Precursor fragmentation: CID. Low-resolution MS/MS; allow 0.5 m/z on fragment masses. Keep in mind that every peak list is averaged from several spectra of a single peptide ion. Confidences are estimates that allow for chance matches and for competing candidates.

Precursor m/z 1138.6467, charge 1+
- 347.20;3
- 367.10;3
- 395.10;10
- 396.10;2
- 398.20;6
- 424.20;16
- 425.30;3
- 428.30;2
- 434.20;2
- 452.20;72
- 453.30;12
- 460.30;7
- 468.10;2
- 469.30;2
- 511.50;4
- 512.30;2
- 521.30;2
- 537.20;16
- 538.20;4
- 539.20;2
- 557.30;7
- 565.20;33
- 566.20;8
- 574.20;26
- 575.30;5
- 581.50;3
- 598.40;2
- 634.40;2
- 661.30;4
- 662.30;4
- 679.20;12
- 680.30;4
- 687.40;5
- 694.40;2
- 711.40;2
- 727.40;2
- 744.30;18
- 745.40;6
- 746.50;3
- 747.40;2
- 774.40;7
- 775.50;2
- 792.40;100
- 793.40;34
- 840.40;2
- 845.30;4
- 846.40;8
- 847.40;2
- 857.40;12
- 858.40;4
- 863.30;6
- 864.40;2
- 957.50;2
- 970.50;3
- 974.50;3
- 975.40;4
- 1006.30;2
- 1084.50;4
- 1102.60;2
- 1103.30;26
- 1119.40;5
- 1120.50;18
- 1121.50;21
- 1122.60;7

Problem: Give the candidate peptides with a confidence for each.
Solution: Q[-17.0265]GLLGINIAEK [99%]

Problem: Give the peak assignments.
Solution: y5 (574.20), y7 (744.30), y8 (857.40), y9 (970.50), b4 (395.10), b5 (452.20), b6 (565.20), b7 (679.20), b8 (792.40), b7-H2O (661.30), a5 (424.20), a6 (537.20), precursor-H2O (1120.50), precursor-NH3 (1121.50), b4 isotope (396.10), b5 isotope (453.30), b6 isotope (566.20), y5 isotope (575.30), b7 isotope (680.30), y7 isotope (745.40), b8 isotope (793.40), y8 isotope (858.40)